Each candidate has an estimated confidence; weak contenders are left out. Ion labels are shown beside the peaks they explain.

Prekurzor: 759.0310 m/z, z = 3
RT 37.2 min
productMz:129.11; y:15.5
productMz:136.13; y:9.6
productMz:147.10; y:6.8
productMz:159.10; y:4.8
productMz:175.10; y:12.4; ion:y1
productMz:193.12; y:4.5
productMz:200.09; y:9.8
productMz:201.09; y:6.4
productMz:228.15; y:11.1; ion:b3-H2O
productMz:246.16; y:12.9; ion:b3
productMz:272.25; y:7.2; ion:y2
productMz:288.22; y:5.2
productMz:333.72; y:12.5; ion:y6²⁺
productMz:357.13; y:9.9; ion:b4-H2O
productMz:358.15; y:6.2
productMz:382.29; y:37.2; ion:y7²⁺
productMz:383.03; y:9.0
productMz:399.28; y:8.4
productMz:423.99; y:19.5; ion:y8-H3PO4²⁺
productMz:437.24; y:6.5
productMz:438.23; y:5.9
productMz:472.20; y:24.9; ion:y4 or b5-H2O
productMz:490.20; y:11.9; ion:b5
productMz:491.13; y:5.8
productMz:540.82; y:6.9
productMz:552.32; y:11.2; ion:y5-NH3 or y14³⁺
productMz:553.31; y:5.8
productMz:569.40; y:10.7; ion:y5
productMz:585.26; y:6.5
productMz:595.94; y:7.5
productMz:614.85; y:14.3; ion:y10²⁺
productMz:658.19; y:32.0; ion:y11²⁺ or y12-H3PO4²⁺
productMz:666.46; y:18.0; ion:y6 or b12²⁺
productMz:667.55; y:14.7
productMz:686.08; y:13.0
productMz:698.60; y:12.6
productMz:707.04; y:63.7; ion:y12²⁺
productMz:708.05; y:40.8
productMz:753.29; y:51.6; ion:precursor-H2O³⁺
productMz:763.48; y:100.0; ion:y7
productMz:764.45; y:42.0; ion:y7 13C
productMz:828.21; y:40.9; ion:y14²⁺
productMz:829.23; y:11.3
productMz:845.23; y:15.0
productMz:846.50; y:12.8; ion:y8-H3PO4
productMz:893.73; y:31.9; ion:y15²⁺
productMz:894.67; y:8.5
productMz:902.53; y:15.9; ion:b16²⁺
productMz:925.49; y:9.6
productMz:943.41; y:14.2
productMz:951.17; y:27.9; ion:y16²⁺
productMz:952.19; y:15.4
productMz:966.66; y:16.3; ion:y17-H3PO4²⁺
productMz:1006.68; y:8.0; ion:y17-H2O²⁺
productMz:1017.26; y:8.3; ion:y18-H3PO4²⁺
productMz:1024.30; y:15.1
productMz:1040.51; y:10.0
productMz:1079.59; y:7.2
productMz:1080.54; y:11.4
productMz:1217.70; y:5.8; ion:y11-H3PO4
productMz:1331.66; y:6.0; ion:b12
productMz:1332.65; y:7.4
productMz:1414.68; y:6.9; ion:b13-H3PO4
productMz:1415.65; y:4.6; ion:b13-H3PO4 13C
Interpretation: SGTEDMLEPSRKT(+79.97)PPPLSPR (confidence 90%) or SGTEDMLEPS(+79.97)RKTPPPLSPR (confidence 5%)
Mods: phosphorylation on T13
Elemental formula: C93H156N27O35PS
Calculated mass: 2274.0715 Da
Precursor mass error: -0.2 ppm
Cleavages seen: 13 of 19
Protein: RIKEN cDNA 2900026A02 gene (2900026A02Rik, A0A1B0GR85)
Protein positions: 1018-1037
Taxon: Mus musculus
Observed mass: 2274.071 Da
Residues the ladder does not order: S1-T3, L7-E8, P9-S10, R11-K12, L17-S18

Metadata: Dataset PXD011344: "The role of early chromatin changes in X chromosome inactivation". The sample under study is from Mus musculus. Sample conditions: strain: TX1072 female embryonic stem cell line or derived clone; material: embryonic stem cell nuclear extract; extract: anti-FLAG immunoprecipitation, on-bead digest. Proteins were proteolysed with trypsin. The peptide ions were fragmented by HCD; the mass spectrometer was Orbitrap Fusion. Fragment tolerance: 0.5 m/z.